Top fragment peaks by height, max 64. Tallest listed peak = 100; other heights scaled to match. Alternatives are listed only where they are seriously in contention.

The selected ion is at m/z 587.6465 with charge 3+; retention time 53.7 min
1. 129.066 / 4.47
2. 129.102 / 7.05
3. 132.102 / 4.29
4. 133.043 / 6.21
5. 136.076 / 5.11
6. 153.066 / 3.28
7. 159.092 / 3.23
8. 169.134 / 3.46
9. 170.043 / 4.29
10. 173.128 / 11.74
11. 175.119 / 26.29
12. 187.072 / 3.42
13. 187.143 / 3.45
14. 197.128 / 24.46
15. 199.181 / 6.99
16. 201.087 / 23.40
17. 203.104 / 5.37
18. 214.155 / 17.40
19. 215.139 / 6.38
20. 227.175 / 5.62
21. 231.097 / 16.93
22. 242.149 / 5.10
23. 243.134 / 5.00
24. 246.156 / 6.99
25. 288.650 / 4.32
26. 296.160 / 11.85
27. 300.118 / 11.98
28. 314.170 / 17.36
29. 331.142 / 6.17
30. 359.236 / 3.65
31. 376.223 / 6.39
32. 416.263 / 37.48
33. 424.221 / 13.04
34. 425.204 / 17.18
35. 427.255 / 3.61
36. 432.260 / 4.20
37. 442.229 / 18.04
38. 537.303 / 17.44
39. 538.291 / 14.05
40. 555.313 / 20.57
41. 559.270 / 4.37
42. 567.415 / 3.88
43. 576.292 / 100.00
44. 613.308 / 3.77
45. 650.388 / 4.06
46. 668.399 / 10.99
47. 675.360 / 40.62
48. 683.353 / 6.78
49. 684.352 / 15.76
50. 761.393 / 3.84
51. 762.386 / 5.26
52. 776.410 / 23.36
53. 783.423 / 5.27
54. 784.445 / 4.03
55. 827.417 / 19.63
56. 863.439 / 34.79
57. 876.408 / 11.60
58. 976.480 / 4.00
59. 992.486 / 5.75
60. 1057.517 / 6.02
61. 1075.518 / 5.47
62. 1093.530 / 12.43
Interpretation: QIAELITESTVC(cam)GLAR
Estimated confidence: 0.99
Elemental formula: C74H129N21O26S
Calculated monoisotopic mass: 1759.9138 Da
Precursor mass error: +2.2 ppm
Matched intensity: 78%
Bond coverage: 13 of 15
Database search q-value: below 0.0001
From protein: 2-isopropylmalate synthase (leuA, B8H607)
Location: 70-85
Protein's organism: Caulobacter vibrioides
Fragment assignments: 576.29 y5; 675.36 y6; 416.26 y4; 863.44 y8; 175.12 y1; 197.13 int. IT-H2O; 201.09 int. AE; 776.41 y7; 555.31 b5; 442.23 b4; 537.30 b5-H2O; 214.16 a2; 314.17 int. IAE; 425.20 b4-NH3; 231.10 int. TE; 538.29 b5-NH3; 424.22 b4-H2O; 1093.53 y10; 296.16 b3-NH3; 668.40 b6; 246.16 y2; 199.18 int. LI-CO; 215.14 int. IT; 133.04 immonium C(cam); 331.14 int. C(cam)GL; 992.49 y9; 227.18 int. LI; 1075.52 y10-H2O; 203.10 int. TE-CO; 242.15 b2; 243.13 int. EL; 559.27 y5-NH3; 288.65 y5^2; 650.39 b6-H2O; 359.24 y3; 427.26 int. IAEL; 187.14 int. IT-CO

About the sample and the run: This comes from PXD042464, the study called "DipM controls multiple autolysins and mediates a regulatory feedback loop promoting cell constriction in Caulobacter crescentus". Sample species: Caulobacter vibrioides. Experimental condition: strain: NA1000 derivative; material: cells; extract: anti-FLAG co-immunoprecipitation after formaldehyde crosslinking. Cleavage enzyme: trypsin. The instrument in this experiment was Q Exactive Plus; ions were fragmented by HCD.